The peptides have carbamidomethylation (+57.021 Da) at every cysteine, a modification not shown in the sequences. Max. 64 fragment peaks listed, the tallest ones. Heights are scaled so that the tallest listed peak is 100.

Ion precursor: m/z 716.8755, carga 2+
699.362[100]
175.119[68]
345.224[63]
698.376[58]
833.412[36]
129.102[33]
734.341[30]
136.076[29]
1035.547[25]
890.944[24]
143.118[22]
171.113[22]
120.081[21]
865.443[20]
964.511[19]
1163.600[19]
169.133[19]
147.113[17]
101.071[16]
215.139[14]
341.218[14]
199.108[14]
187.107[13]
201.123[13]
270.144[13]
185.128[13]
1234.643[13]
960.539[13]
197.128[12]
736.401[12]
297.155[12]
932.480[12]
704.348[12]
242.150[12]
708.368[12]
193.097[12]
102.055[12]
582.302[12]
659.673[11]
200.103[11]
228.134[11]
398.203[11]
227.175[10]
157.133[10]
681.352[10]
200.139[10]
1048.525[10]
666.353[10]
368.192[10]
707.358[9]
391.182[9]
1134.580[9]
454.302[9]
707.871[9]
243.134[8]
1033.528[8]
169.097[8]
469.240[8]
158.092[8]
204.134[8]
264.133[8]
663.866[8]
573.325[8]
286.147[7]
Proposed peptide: TPAQAVEYGLIDR
Confidence in the match: confident, 99%
PTMs: none
Theoretical neutral mass: 1431.7358 Da
Mass error: +0.5 ppm
Share of listed intensity explained: 34%
Backbone bonds with an ion: 8 of 12
Measured neutral mass: 1431.736 Da
Termini: one end was not made by the enzyme
Residues the ladder does not order: Y8-D12
Identified fragments:
175.119 y1
736.401 y6
865.443 y7
964.511 y8
1035.547 y9
1163.600 y10
582.302 y10(2+)
1234.643 y11
666.353 y12(2+)
199.108 b2
270.144 b3
398.203 b4
469.240 b5
158.092 y1-NH3
171.113 a2
242.150 a3
707.871 precursor-H2O(2+)
708.368 precursor-NH3(2+)
297.155 int(PAQ)
368.192 int(PAQA)
101.071 Imm-Q
102.055 Imm-E
136.076 Imm-Y

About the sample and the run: Experimental condition: organism: Synechococcus; treatment: cyanophage infection. For digestion, trypsin was used. Instrument: Q Exactive; fragmentation: HCD.